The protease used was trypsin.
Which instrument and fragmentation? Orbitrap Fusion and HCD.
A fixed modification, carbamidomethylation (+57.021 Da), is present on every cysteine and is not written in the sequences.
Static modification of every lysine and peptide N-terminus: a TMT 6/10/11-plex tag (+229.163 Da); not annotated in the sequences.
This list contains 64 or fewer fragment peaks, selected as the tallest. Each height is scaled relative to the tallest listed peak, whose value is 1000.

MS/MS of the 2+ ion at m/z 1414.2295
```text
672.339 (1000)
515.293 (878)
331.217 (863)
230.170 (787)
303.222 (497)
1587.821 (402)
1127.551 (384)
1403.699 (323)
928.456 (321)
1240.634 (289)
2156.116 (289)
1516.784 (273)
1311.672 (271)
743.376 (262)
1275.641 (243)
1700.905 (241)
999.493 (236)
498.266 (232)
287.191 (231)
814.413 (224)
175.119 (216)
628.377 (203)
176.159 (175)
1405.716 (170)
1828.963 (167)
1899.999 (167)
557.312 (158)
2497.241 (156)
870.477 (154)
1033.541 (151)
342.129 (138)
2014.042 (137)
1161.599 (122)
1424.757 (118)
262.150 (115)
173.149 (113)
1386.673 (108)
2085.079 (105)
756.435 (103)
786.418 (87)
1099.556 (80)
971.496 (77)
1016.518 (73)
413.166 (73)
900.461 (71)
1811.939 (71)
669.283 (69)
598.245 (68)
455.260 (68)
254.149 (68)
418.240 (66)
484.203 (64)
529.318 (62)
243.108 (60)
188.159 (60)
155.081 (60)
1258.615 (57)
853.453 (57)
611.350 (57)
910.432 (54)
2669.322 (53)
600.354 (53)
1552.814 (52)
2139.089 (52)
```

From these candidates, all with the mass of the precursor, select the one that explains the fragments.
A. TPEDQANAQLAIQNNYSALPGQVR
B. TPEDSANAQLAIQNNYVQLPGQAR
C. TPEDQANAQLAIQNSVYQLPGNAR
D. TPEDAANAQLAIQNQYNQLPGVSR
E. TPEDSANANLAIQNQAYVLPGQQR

Candidate D, TPEDAANAQLAIQNQYNQLPGVSR. The matched b and y ions number 6 for A, 7 for B, 6 for C, 32 for D and 6 for E.

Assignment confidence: confident
Peak annotations: 672.339: b4 | 515.293: y5 | 331.217: b1 | 230.170: tag ion | 303.222: a1 | 1587.821: y14 | 1127.551: b9 | 1403.699: y12 | 928.456: b7 | 1240.634: b10 | 2156.116: y20 | 1516.784: y13 | 1311.672: b11 | 743.376: b5 | 1275.641: y11 | 1700.905: y15 | 999.493: b8 | 498.266: y5-NH3 | 814.413: b6 | 175.119: y1 | 628.377: y6 | 1405.716: parent-NH3++ | 1828.963: y16 | 1899.999: y17 | 557.312: b3 | 2497.241: y23 | 870.477: y8 | 1033.541: y9 | 342.129: int(PED) | 2014.042: y18 | 1161.599: y10 | 1424.757: b12 | 262.150: y2 | 1386.673: y12-NH3 | 2085.079: y19 | 756.435: y7 | 786.418: a6 | 1099.556: a9 | 971.496: a8 | 1016.518: y9-NH3 | 413.166: int(PEDA) | 900.461: a7 | 1811.939: y16-NH3 | 598.245: int(PEDAAN) | 254.149: int(PGV) | 418.240: y4 | 484.203: int(PEDAA) | 529.318: a3 | 243.108: int(QN) | 155.081: int(PG) | 1258.615: y11-NH3 | 853.453: y8-NH3 | 611.350: y6-NH3 | 1552.814: b13 | 2139.089: y20-NH3